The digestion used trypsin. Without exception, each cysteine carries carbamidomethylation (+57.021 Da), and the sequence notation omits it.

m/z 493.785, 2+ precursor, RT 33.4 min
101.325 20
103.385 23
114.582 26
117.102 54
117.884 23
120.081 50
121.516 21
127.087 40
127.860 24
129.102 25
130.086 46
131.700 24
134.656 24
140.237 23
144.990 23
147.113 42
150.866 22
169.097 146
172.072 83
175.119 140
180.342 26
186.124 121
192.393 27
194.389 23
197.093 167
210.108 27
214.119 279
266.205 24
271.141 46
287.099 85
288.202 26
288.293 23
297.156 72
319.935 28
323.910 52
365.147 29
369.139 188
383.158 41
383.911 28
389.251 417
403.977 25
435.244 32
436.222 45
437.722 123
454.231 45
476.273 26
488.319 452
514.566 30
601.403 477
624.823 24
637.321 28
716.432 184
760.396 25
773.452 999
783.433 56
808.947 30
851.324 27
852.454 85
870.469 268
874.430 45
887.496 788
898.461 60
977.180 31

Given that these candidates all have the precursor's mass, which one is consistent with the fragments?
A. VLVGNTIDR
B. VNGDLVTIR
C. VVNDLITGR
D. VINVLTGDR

Final answer: B, VNGDLVTIR. Matched b and y ions by option: 2 for A, 10 for B, 2 for C and 2 for D.

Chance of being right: 0.99
Peak assignments: y1 +R (175.119), y2 +I (288.202), y3 +T (389.251), y4 +V (488.319), y5 +L (601.403), y6 +D (716.432), y7 +G (773.452), y8 +N (887.496), b2 +VN (214.119), b3 +G (271.141), y8-NH3 (870.469), y8-H2O++ (435.244), b2-NH3 (197.093), b4-NH3 (369.139), a2 (186.124), internal-NG (172.072), internal-NGD (287.099)